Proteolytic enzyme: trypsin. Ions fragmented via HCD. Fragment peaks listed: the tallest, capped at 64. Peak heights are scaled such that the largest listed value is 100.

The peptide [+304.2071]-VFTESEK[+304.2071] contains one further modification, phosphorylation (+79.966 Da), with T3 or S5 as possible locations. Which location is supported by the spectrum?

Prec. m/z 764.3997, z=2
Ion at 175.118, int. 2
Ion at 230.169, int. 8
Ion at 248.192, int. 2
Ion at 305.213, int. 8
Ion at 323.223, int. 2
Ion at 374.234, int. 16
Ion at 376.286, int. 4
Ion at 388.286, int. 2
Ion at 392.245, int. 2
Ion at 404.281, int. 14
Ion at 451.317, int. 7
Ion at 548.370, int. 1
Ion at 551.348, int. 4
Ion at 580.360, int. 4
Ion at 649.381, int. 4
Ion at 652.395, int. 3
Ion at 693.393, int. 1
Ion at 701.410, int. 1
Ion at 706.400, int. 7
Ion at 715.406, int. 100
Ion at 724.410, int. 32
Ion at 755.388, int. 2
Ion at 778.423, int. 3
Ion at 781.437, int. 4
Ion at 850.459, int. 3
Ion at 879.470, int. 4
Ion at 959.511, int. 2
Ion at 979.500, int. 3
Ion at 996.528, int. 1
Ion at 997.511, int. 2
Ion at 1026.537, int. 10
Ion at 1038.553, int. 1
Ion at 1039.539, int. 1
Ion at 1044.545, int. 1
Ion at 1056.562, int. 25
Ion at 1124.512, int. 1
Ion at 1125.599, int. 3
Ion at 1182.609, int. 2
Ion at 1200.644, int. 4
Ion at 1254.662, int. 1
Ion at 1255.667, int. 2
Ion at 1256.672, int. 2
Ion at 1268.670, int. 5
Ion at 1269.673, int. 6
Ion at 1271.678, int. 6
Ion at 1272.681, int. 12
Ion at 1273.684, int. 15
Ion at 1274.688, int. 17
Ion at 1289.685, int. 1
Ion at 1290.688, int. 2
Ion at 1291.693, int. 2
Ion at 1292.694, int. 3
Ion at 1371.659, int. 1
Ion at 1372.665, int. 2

It is on S5, making the peptide [+304.2071]-VFTES[+79.9663]EK[+304.2071]. Take b3 at 652.395 and b4 at 781.437: this evidence fits S5 and not T3.

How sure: 0.99
Peak annotations: 715.41 = precursor-H3PO4^2, 404.28 = b1, 1026.54 = y6-H3PO4, 305.21 = whole tag, 451.32 = y1, 551.35 = b2, 376.29 = a1, 879.47 = y5-H3PO4, 781.44 = b4, 649.38 = y3-H3PO4, 580.36 = y2, 652.40 = b3, 778.42 = y4-H3PO4, 850.46 = b5-H3PO4, 979.50 = b6-H3PO4, 755.39 = precursor-H2O^2, 1124.51 = y6